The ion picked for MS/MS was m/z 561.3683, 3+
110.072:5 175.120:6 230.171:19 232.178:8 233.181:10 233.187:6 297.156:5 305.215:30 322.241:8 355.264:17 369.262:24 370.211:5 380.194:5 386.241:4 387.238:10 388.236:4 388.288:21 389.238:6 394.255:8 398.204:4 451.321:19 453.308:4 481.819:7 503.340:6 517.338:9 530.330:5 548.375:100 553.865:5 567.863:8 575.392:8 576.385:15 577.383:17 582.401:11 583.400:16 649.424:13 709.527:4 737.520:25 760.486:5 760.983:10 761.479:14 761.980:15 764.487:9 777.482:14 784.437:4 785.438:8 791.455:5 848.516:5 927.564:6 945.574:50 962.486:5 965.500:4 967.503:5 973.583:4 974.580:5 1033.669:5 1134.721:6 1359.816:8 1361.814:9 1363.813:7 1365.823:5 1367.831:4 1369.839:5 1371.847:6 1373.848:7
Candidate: [TMTpro]-K[TMTpro]PAGATPK[TMTpro] (confidence 99%)
Modified residues: a TMTpro tag on the N-terminus, a TMTpro tag on K1 and a TMTpro tag on K8; Formula: C58[13C]21H135N13[15N]6O19; Calculated monoisotopic mass: 1681.0708 Da; Intensity explained: 48%; Bond coverage: 7 of 7; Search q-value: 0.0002; Observed mass: 1681.083 Da
Ions assigned: 451.321 (y1 +K[TMTpro]), 548.375 (y2 +P), 649.424 (y3 +T), 777.482 (y5 +GA), 848.516 (y6 +A), 945.574 (y7 +P), 737.520 (b1 +[TMTpro]-K[TMTpro]), 369.262 (b1 2+), 453.308 (b3 2+ +PA), 481.819 (b4 2+ +G), 1033.669 (b5 +A), 517.338 (b5 2+), 1134.721 (b6 +T), 567.863 (b6 2+), 927.564 (y7-H2O), 709.527 (a1), 297.156 (internal PAGA), 398.204 (internal PAGAT), 305.215 (tag ion)

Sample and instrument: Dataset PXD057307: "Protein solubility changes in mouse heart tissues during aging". Source species: Mus musculus. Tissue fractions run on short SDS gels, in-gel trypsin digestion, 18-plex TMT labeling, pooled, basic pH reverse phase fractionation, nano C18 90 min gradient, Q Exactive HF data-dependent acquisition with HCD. Conditions of this sample: material: heart tissue; fraction: 31. Proteins were subjected to digestion with trypsin. Acquisition details: instrument Q Exactive HF, fragmentation HCD.